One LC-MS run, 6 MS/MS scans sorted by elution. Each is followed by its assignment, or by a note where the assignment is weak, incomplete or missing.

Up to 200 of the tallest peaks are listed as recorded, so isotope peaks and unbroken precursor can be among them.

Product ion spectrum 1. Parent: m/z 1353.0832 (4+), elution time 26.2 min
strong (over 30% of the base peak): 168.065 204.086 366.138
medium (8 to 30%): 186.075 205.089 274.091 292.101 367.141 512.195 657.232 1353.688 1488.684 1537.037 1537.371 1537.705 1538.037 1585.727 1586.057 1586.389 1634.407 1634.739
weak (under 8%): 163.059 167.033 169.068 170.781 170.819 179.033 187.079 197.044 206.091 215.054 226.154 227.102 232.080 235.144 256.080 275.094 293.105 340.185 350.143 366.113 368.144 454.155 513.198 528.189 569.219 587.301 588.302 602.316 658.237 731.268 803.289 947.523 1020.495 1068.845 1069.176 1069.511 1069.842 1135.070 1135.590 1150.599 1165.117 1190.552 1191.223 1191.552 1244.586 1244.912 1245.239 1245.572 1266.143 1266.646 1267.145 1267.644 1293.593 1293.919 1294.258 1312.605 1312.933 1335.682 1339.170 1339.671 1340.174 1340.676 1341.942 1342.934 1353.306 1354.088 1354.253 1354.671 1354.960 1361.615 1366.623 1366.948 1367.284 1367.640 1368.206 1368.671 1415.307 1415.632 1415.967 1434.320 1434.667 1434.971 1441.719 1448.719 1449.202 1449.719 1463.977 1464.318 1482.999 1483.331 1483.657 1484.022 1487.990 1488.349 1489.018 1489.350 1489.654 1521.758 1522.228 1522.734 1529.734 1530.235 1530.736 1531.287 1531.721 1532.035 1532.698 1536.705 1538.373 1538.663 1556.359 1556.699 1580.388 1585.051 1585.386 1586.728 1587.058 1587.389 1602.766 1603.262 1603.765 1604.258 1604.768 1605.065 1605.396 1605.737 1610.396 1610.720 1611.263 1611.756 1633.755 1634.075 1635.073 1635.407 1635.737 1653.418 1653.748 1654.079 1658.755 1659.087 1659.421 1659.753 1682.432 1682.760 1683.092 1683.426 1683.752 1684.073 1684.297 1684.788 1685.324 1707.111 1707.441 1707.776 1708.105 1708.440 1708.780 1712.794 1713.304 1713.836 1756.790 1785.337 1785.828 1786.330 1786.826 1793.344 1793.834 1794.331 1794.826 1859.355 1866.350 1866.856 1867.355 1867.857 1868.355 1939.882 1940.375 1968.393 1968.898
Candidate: unidentified

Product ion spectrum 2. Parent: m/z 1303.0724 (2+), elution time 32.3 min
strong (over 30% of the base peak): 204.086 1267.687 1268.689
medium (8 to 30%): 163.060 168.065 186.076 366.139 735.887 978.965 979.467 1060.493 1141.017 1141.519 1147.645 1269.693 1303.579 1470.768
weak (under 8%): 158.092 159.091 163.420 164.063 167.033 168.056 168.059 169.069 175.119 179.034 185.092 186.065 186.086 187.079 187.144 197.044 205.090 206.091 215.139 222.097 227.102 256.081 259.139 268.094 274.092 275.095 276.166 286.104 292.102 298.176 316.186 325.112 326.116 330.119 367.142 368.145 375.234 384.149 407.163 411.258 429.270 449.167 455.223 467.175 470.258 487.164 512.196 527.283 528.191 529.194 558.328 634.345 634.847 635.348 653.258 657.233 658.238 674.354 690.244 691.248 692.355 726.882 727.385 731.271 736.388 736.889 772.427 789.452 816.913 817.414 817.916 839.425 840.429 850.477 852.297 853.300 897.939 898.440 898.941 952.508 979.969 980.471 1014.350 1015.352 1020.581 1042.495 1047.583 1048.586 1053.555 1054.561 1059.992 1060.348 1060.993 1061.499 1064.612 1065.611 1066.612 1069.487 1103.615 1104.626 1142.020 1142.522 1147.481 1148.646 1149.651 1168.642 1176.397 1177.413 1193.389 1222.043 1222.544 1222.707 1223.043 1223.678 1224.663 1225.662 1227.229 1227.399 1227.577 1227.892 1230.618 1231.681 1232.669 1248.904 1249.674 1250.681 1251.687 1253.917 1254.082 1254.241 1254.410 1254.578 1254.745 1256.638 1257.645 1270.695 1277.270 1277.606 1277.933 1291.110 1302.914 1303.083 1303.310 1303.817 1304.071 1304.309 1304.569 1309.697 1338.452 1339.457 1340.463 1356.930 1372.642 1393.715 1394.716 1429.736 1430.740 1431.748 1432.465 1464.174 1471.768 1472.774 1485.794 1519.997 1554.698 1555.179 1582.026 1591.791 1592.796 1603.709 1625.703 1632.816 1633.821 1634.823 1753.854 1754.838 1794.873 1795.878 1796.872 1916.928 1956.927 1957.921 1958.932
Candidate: TLTLFNVTR plus an N-glycan near 1541 Da; its composition is open
Confidence: probable, 90%
Fragment matches:
| m/z | ion |
|---|---|
| 175.119 | y1 |
| 276.166 | y2 |
| 375.234 | y3 |
| 215.139 | b2 |
| 316.186 | b3 |
| 298.176 | b3-H2O |
| 411.258 | b4-H2O |
| 187.144 | a2 |
| 168.065 | oxonium HexNAc-2H2O |
| 186.076 | oxonium HexNAc-H2O |
| 204.086 | oxonium HexNAc |
| 366.139 | oxonium HexHexNAc |
| 528.191 | oxonium Hex2HexNAc |
| 634.345 | Y1++ |
| 735.887 | Y2++ |
| 816.913 | Y3++ |
| 897.939 | Y4++ |
| 978.965 | Y5++ |
| 1064.612 | Y0 |
| 1267.687 | Y1 |
| 1470.768 | Y2 |
| 1632.816 | Y3 |
| 1794.873 | Y4 |
| 1956.927 | Y5 |
| 169.069 | oxonium HexNAc-2H2O isotope |
| 187.079 | oxonium HexNAc-H2O isotope |
| 205.090 | oxonium HexNAc isotope |
| 206.091 | oxonium HexNAc 2nd isotope |
| 367.142 | oxonium HexHexNAc isotope |
| 368.145 | oxonium HexHexNAc 2nd isotope |
| 529.194 | oxonium Hex2HexNAc isotope |
| 634.847 | Y1++ isotope |
| 635.348 | Y1++ 2nd isotope |
| 736.388 | Y2++ isotope |
| 736.889 | Y2++ 2nd isotope |
| 817.414 | Y3++ isotope |
| 817.916 | Y3++ 2nd isotope |
| 898.440 | Y4++ isotope |
| 898.941 | Y4++ 2nd isotope |
| 979.467 | Y5++ isotope |
| 979.969 | Y5++ 2nd isotope |
| 980.471 | Y5++ 3rd isotope |
| 1065.611 | Y0 isotope |
| 1066.612 | Y0 2nd isotope |
| 1268.689 | Y1 isotope |
| 1269.693 | Y1 2nd isotope |
| 1270.695 | Y1 3rd isotope |
| 1471.768 | Y2 isotope |
| 1472.774 | Y2 2nd isotope |
| 1633.821 | Y3 isotope |
| 1634.823 | Y3 2nd isotope |
| 1795.878 | Y4 isotope |
| 1796.872 | Y4 2nd isotope |
| 1957.921 | Y5 isotope |
| 1958.932 | Y5 2nd isotope |

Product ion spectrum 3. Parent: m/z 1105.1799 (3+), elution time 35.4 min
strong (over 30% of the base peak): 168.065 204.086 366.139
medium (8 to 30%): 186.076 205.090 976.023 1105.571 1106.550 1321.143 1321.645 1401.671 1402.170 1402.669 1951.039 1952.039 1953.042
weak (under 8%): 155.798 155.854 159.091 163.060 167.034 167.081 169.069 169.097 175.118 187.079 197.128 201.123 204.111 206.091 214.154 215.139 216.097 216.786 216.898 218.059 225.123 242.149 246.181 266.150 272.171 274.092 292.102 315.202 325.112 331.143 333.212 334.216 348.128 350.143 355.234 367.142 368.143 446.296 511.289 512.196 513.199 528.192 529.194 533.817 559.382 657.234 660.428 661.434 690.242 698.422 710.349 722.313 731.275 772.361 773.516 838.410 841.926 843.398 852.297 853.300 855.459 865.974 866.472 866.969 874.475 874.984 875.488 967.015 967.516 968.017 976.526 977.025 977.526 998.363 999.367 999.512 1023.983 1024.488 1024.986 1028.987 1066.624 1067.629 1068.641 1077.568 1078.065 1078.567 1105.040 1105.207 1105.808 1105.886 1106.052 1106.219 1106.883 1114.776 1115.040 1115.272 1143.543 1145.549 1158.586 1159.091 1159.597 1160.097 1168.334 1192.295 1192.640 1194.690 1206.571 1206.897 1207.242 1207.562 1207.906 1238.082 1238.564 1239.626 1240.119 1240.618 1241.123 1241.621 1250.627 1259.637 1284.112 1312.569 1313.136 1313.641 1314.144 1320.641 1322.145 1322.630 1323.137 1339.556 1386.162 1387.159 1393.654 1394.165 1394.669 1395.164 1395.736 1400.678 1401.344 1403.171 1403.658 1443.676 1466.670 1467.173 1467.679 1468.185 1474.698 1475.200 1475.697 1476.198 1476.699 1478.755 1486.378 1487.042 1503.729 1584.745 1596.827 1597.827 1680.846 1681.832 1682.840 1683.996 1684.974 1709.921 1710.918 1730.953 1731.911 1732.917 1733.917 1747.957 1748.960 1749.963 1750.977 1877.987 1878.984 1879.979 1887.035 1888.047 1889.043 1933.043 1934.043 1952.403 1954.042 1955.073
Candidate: LQLSNGNM(ox)TLTLLSVK with an N-glycan of about 1566 Da, composition not settled
Confidence: probable, 90%
Fragment matches:
| m/z | ion |
|---|---|
| 246.181 | y2 |
| 333.212 | y3 |
| 446.296 | y4 |
| 559.382 | y5 |
| 660.428 | y6 |
| 242.149 | b2 |
| 355.234 | b3 |
| 315.202 | y3-H2O |
| 225.123 | b2-NH3 |
| 168.065 | oxonium HexNAc-2H2O |
| 186.076 | oxonium HexNAc-H2O |
| 204.086 | oxonium HexNAc |
| 366.139 | oxonium HexHexNAc |
| 512.196 | oxonium HexHexNAcFuc |
| 528.192 | oxonium Hex2HexNAc |
| 874.475 | Y0++ |
| 976.023 | Y1++ |
| 1077.568 | Y2++ |
| 1158.586 | Y3++ |
| 1239.626 | Y4++ |
| 1320.641 | Y5++ |
| 1747.957 | Y0 |
| 1951.039 | Y1 |
| 197.128 | internal TL-H2O |
| 201.123 | internal LS |
| 215.139 | internal TL |
| 169.069 | oxonium HexNAc-2H2O isotope |
| 187.079 | oxonium HexNAc-H2O isotope |
| 205.090 | oxonium HexNAc isotope |
| 206.091 | oxonium HexNAc 2nd isotope |
| 334.216 | y3 isotope |
| 367.142 | oxonium HexHexNAc isotope |
| 368.143 | oxonium HexHexNAc 2nd isotope |
| 513.199 | oxonium HexHexNAcFuc isotope |
| 529.194 | oxonium Hex2HexNAc isotope |
| 661.434 | y6 isotope |
| 874.984 | Y0++ isotope |
| 875.488 | Y0++ 2nd isotope |
| 976.526 | Y1++ isotope |
| 977.025 | Y1++ 2nd isotope |
| 977.526 | Y1++ 3rd isotope |
| 1078.065 | Y2++ isotope |
| 1078.567 | Y2++ 2nd isotope |
| 1159.091 | Y3++ isotope |
| 1159.597 | Y3++ 2nd isotope |
| 1160.097 | Y3++ 3rd isotope |
| 1240.119 | Y4++ isotope |
| 1240.618 | Y4++ 2nd isotope |
| 1241.123 | Y4++ 3rd isotope |
| 1321.143 | Y5++ isotope |
| 1321.645 | Y5++ 2nd isotope |
| 1322.145 | Y5++ 3rd isotope |
| 1748.960 | Y0 isotope |
| 1749.963 | Y0 2nd isotope |
| 1750.977 | Y0 3rd isotope |
| 1952.039 | Y1 isotope |
| 1953.042 | Y1 2nd isotope |
| 1954.042 | Y1 3rd isotope |

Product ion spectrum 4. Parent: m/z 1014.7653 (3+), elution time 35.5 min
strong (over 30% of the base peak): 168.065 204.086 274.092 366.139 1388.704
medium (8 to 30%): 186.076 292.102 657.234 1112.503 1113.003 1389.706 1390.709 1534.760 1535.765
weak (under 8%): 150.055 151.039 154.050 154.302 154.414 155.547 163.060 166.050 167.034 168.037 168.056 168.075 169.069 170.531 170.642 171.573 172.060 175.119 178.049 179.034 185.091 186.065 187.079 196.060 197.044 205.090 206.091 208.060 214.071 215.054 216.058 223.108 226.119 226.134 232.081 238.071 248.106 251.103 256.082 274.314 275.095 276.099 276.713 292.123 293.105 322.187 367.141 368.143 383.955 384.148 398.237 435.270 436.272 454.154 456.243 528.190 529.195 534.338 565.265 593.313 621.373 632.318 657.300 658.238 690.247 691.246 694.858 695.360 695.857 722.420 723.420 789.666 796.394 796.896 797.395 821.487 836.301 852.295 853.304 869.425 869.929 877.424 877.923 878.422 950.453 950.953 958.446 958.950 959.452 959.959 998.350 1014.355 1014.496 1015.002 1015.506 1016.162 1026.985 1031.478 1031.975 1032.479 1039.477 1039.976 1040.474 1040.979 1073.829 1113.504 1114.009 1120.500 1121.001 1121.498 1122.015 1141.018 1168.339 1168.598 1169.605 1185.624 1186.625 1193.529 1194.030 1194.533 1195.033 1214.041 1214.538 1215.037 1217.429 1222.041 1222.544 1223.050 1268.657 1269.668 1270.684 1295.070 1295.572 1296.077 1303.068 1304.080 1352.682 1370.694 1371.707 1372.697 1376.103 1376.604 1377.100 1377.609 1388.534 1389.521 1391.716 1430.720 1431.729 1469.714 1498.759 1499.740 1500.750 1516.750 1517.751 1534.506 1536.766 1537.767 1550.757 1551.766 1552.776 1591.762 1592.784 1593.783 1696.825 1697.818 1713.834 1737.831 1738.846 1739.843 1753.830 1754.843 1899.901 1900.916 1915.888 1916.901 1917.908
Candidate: SYN(HexNAc3Hex5Fuc1NeuAc1)VTSVLFR
Confidence: probable, 90%
Monoisotopic mass: 3041.2745 Da
Backbone bonds with an ion: 5 of 9
Fragment matches:
| m/z | ion |
|---|---|
| 175.119 | y1 |
| 435.270 | y3 |
| 621.373 | y5 |
| 722.420 | y6 |
| 821.487 | y7 |
| 223.108 | a2 |
| 168.065 | oxonium HexNAc-2H2O |
| 186.076 | oxonium HexNAc-H2O |
| 204.086 | oxonium HexNAc |
| 274.092 | oxonium NeuAc-H2O |
| 292.102 | oxonium NeuAc |
| 366.139 | oxonium HexHexNAc |
| 528.190 | oxonium Hex2HexNAc |
| 657.234 | oxonium HexHexNAcNeuAc |
| 694.858 | Y1++ |
| 796.394 | Y2++ |
| 869.425 | Y2+Fuc++ |
| 877.424 | Y3++ |
| 958.446 | Y4++ |
| 1039.477 | Y5++ |
| 1185.624 | Y0 |
| 1388.704 | Y1 |
| 1534.760 | Y1+Fuc |
| 1737.831 | Y2+Fuc |
| 1753.830 | Y3 |
| 1915.888 | Y4 |
| 169.069 | oxonium HexNAc-2H2O isotope |
| 187.079 | oxonium HexNAc-H2O isotope |
| 205.090 | oxonium HexNAc isotope |
| 206.091 | oxonium HexNAc 2nd isotope |
| 275.095 | oxonium NeuAc-H2O isotope |
| 276.099 | oxonium NeuAc-H2O 2nd isotope |
| 293.105 | oxonium NeuAc isotope |
| 367.141 | oxonium HexHexNAc isotope |
| 368.143 | oxonium HexHexNAc 2nd isotope |
| 436.272 | y3 isotope |
| 529.195 | oxonium Hex2HexNAc isotope |
| 658.238 | oxonium HexHexNAcNeuAc isotope |
| 695.360 | Y1++ isotope |
| 695.857 | Y1++ 2nd isotope |
| 723.420 | y6 isotope |
| 796.896 | Y2++ isotope |
| 797.395 | Y2++ 2nd isotope |
| 869.929 | Y2+Fuc++ isotope |
| 877.923 | Y3++ isotope |
| 878.422 | Y3++ 2nd isotope |
| 958.950 | Y4++ isotope |
| 959.452 | Y4++ 2nd isotope |
| 959.959 | Y4++ 3rd isotope |
| 1039.976 | Y5++ isotope |
| 1040.474 | Y5++ 2nd isotope |
| 1040.979 | Y5++ 3rd isotope |
| 1186.625 | Y0 isotope |
| 1389.706 | Y1 isotope |
| 1390.709 | Y1 2nd isotope |
| 1391.716 | Y1 3rd isotope |
| 1535.765 | Y1+Fuc isotope |
| 1536.766 | Y1+Fuc 2nd isotope |
| 1537.767 | Y1+Fuc 3rd isotope |
| 1738.846 | Y2+Fuc isotope |
| 1739.843 | Y2+Fuc 2nd isotope |
| 1754.843 | Y3 isotope |
| 1916.901 | Y4 isotope |
| 1917.908 | Y4 2nd isotope |

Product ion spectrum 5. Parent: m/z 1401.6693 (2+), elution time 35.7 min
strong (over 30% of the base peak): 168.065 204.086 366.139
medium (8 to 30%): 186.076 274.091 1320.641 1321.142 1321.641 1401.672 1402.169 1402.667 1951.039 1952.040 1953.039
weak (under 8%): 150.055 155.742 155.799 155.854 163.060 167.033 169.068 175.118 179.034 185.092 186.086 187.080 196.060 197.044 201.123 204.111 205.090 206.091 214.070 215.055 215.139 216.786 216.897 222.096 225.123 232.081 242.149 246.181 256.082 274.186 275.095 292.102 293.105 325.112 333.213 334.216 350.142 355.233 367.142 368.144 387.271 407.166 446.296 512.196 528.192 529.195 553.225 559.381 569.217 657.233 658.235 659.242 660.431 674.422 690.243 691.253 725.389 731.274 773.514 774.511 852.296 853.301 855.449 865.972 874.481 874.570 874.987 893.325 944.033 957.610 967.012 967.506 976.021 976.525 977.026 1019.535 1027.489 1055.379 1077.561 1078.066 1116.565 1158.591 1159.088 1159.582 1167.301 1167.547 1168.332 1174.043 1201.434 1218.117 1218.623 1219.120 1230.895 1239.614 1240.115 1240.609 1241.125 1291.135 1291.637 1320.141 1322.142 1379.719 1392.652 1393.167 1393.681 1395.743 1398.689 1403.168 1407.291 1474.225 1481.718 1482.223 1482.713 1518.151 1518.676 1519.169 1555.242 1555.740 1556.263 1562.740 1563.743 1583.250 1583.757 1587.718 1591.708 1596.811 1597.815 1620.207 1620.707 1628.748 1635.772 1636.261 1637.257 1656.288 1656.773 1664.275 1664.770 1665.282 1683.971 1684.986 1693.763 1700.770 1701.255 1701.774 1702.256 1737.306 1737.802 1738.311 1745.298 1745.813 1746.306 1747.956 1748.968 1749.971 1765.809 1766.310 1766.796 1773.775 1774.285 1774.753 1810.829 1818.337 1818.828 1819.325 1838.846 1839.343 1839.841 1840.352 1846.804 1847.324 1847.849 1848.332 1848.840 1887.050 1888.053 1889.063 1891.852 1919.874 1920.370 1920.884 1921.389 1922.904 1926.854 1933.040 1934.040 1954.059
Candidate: LQLSNGNM(ox)TLTLLSVK carrying about 1054 Da of N-glycan of unsettled composition
Confidence: probable, 90%
Fragment matches:
| m/z | ion |
|---|---|
| 246.181 | y2 |
| 333.213 | y3 |
| 446.296 | y4 |
| 559.381 | y5 |
| 660.431 | y6 |
| 242.149 | b2 |
| 168.065 | oxonium HexNAc-2H2O |
| 186.076 | oxonium HexNAc-H2O |
| 204.086 | oxonium HexNAc |
| 366.139 | oxonium HexHexNAc |
| 528.192 | oxonium Hex2HexNAc |
| 976.021 | Y1++ |
| 1077.561 | Y2++ |
| 1158.591 | Y3++ |
| 1239.614 | Y4++ |
| 1320.641 | Y5++ |
| 1747.956 | Y0 |
| 1951.039 | Y1 |
| 1401.672 | precursor++ |
| 201.123 | internal LS |
| 215.139 | internal TL |
| 169.068 | oxonium HexNAc-2H2O isotope |
| 187.080 | oxonium HexNAc-H2O isotope |
| 205.090 | oxonium HexNAc isotope |
| 206.091 | oxonium HexNAc 2nd isotope |
| 334.216 | y3 isotope |
| 367.142 | oxonium HexHexNAc isotope |
| 368.144 | oxonium HexHexNAc 2nd isotope |
| 529.195 | oxonium Hex2HexNAc isotope |
| 976.525 | Y1++ isotope |
| 977.026 | Y1++ 2nd isotope |
| 1078.066 | Y2++ isotope |
| 1159.088 | Y3++ isotope |
| 1159.582 | Y3++ 2nd isotope |
| 1240.115 | Y4++ isotope |
| 1240.609 | Y4++ 2nd isotope |
| 1321.142 | Y5++ isotope |
| 1321.641 | Y5++ 2nd isotope |
| 1322.142 | Y5++ 3rd isotope |
| 1402.169 | precursor++ isotope |
| 1402.667 | precursor++ 2nd isotope |
| 1403.168 | precursor++ 3rd isotope |
| 1748.968 | Y0 isotope |
| 1749.971 | Y0 2nd isotope |
| 1952.040 | Y1 isotope |
| 1953.039 | Y1 2nd isotope |

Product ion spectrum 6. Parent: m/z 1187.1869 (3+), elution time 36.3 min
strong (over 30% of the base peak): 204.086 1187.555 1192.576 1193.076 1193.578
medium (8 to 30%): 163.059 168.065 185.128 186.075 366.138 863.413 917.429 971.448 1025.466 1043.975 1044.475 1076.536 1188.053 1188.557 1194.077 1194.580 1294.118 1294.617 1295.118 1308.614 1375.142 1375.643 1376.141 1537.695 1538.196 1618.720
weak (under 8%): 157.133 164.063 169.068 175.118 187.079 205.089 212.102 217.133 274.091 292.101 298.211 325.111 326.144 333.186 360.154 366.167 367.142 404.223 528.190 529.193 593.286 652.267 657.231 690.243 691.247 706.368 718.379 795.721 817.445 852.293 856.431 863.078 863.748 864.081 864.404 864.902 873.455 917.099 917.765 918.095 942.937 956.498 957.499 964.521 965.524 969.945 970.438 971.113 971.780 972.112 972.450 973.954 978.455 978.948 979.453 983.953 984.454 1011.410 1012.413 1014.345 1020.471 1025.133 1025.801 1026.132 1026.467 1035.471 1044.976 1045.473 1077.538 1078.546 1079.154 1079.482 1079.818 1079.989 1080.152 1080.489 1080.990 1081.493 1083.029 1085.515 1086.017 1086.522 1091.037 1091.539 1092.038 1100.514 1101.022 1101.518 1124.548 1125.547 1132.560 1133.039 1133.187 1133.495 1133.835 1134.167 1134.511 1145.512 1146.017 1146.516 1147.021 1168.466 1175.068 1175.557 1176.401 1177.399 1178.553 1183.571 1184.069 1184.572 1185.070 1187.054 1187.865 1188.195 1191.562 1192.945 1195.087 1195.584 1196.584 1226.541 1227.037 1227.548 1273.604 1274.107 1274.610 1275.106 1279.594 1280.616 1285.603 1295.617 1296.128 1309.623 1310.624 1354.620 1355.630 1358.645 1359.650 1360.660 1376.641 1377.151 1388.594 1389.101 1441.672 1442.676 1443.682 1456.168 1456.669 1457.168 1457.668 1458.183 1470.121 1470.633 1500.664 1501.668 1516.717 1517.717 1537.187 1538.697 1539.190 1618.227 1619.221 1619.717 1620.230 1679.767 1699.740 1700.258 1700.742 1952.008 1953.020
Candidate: not identified

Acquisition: Digested with trypsin. The data were collected using HCD fragmentation.